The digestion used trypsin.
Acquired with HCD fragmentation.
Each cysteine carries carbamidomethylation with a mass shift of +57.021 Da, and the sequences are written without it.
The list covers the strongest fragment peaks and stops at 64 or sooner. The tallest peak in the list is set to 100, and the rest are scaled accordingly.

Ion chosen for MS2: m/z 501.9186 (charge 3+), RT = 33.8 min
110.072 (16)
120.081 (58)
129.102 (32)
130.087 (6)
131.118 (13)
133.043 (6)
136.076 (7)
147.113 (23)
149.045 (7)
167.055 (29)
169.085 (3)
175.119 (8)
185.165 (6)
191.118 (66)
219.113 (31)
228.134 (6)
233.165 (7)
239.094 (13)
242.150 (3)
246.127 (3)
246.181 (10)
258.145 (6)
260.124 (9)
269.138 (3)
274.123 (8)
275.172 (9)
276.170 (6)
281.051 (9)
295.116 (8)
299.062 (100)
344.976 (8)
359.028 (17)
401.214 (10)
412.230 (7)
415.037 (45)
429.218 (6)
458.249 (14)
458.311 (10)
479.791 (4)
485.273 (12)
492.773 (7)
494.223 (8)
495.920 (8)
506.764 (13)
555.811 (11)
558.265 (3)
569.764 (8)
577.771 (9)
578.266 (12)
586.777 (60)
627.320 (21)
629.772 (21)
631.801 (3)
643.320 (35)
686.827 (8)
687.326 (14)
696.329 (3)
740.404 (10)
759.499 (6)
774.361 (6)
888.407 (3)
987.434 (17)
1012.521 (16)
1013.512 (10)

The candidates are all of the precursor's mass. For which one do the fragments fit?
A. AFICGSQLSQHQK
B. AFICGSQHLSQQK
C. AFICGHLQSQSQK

A, which is AFICGSQLSQHQK. Matches (b and y ions) = 10 for A, 8 for B and 7 for C.

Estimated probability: 99%
Ion assignments:
147.11 → y1
275.17 → y2
412.23 → y3
627.32 → y5
740.40 → y6
1012.52 → y9
506.76 → y9^2
586.78 → y10^2
643.32 → y11^2
429.22 → y11^3
219.11 → b2
129.10 → y1-H2O
130.09 → y1-NH3
258.15 → y2-NH3
577.77 → y10-H2O^2
578.27 → y10-NH3^2
191.12 → a2
242.15 → int(QL)
246.13 → int(IC-CO)
274.12 → int(IC)
110.07 → immonium H
120.08 → immonium F
133.04 → immonium C(cam)